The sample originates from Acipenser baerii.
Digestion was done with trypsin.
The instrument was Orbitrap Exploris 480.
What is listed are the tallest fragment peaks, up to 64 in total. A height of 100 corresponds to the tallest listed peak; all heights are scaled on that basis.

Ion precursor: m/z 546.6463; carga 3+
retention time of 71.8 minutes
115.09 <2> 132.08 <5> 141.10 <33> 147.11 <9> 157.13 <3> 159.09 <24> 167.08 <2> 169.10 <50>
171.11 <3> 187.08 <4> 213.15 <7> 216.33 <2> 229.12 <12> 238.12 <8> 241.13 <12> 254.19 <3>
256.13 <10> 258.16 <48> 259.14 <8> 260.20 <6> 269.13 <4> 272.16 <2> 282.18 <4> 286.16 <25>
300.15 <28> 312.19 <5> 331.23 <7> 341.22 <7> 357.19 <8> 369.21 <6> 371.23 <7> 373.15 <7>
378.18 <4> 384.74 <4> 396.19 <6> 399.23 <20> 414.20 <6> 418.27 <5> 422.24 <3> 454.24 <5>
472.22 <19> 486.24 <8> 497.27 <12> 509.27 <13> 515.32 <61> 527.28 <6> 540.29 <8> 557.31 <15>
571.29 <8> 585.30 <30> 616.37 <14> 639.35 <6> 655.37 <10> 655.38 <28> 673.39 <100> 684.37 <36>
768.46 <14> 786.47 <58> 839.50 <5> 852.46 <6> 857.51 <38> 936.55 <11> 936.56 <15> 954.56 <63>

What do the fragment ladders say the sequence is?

Charge 3+ and m/z 546.6463 put the neutral mass of the precursor at 1636.917 Da.

y series, reading in from the C-terminus, initial value water plus a proton (19.018):
y1 147.11: +128.09 = K
y2 260.20: +113.09 = L/I
y3 331.23: +71.03 = A
y4 418.27: +87.04 = S
y5 515.32: +97.05 = P
y6 616.37: +101.05 = T
y7 673.39: +57.02 = G
y8 786.47: +113.08 = L/I
y9 857.51: +71.04 = A
y10 954.56: +97.05 = P
Intact peptide (MH+) less the final y ion: 683.36 = a gap, left open

Series: b; read from: N-terminus; start: a proton (1.007):
b2 286.16: +285.15 = a gap that may be E + R, or V + W (this step gives no order)
b? 585.30: +299.14 = a gap, left open
b? 684.37: +99.07 = V
b? 852.46: +168.09 = a gap that may be A + P (this step gives no order)

The steps fix <285.15><299.14>VPALGTPSALK, where a mass stands for residues that they leave open. Leu and Ile weigh the same, so both are written L.

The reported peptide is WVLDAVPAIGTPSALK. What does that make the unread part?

WV weighs 285.148, for the gap of 285.15.
LDA weighs 299.148, for the gap of 299.14.
Whole peptide: calculated 1636.919 Da, measured 1636.917.

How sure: secure, 99%
Interpreted peaks: 147.11 y1 +K | 260.20 y2 +L | 331.23 y3 +A | 418.27 y4 +S | 515.32 y5 +P | 616.37 y6 +T | 673.39 y7 +G | 786.47 y8 +I | 857.51 y9 +A | 954.56 y10 +P | 286.16 b2 +WV | 585.30 b5 +LDA | 684.37 b6 +V | 852.46 b8 +PA | 655.38 y7-H2O | 768.46 y8-H2O | 384.74 y8-H2O²⁺ | 839.50 y9-H2O | 936.55 y10-H2O | 258.16 a2 | 557.31 a5 | 141.10 internal PA-CO | 169.10 internal PA | 171.11 internal AV | 229.12 internal LD | 238.12 internal GTP-H2O | 256.13 internal GTP | 282.18 internal PAI | 300.15 internal LDA | 369.21 internal IGTP | 399.23 internal VLDA | 159.09 imm(W)